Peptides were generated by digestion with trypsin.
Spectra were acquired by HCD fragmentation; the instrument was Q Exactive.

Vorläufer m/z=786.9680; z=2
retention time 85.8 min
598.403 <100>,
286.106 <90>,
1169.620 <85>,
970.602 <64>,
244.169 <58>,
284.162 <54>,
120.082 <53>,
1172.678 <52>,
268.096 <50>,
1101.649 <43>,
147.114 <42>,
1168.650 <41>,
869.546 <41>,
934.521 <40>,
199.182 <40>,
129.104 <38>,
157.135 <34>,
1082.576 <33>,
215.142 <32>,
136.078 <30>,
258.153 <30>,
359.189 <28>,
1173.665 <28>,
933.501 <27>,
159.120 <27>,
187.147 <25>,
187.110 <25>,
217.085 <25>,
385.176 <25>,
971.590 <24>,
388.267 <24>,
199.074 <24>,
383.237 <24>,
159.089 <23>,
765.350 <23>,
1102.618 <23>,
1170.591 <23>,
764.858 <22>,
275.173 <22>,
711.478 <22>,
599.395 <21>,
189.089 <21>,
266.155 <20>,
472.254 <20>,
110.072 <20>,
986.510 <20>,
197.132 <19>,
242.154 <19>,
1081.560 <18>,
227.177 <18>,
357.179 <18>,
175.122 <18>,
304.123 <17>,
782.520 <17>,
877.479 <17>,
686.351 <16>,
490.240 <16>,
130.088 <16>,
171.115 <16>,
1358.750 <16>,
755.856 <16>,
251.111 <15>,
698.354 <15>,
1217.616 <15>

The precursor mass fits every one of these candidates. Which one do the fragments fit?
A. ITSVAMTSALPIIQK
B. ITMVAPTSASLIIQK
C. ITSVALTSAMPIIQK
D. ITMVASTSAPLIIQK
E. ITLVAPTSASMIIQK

Best fit: A

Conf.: 99%
Labelled peaks: 129.104 (y1-H2O+) | 130.088 (y1-NH3+) | 147.114 (y1+) | 187.147 (a2+) | 197.132 (b2-H2O+) | 215.142 (b2+) | 275.173 (y2+) | 284.162 (b3-H2O+) | 383.237 (b4-H2O+) | 598.403 (y5+) | 686.351 (b7-H2O+) | 711.478 (y6+) | 782.520 (y7+) | 869.546 (y8+) | 970.602 (y9+) | 1101.649 (y10+) | 1172.678 (y11+) | 1358.750 (y13+)